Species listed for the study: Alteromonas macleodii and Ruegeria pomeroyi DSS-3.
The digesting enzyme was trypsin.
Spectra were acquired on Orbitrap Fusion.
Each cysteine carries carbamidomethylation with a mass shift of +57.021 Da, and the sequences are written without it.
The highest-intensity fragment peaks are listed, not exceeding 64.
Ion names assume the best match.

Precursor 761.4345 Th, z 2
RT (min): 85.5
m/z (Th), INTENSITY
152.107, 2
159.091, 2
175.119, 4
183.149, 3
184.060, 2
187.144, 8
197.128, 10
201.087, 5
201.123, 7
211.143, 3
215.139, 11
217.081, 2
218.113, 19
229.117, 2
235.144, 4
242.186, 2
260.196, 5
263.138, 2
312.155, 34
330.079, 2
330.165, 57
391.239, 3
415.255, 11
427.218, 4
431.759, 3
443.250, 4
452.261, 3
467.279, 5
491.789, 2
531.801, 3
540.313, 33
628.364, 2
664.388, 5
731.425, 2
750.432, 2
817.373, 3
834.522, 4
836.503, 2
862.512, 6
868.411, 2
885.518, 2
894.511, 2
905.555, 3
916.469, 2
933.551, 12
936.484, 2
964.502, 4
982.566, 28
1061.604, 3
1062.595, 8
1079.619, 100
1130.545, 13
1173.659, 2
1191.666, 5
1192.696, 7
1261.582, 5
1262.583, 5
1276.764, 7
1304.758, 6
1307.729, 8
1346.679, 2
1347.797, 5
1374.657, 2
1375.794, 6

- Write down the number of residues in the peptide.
  A total of 14 residues.

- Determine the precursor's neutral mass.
  From (m/z − 1.00728) × 2 we get 1520.854 Da.

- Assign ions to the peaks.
  m/z 218.11: y2+ +AQ
m/z 628.36: y6+
m/z 885.52: y8+ +TR
m/z 982.57: y9+ +P
m/z 491.79: y9++
m/z 1079.62: y10+ +P
m/z 1192.70: y11+ +L
m/z 1307.73: y12+ +D
m/z 215.14: b2+ +LT
m/z 330.17: b3+ +D
m/z 443.25: b4+ +L
m/z 894.51: b8+
m/z 1191.67: b11+ +PLS
m/z 1304.76: b12+ +I
m/z 1375.79: b13+ +A
m/z 201.09: y2-NH3+
m/z 1061.60: y10-H2O+
m/z 1062.60: y10-NH3+
m/z 531.80: y10-NH3++
m/z 197.13: b2-H2O+
m/z 312.16: b3-H2O+
m/z 1173.66: b11-H2O+
m/z 187.14: a2+
m/z 415.26: a4+
m/z 1276.76: a12+
m/z 1347.80: a13+
m/z 183.15: LP-CO internal
m/z 201.12: LS internal
m/z 211.14: LP internal
m/z 217.08: TD internal
m/z 229.12: DL internal
m/z 427.22: TDLP internal
m/z 452.26: PPTR internal

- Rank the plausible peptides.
  LTDLPPTRPLSIAQ
Match probability: 99%
Lower-ranked matches: nothing close

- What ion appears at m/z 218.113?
  At m/z 218.113: y2+, corresponding to the last 2 residues (AQ), charge 1+.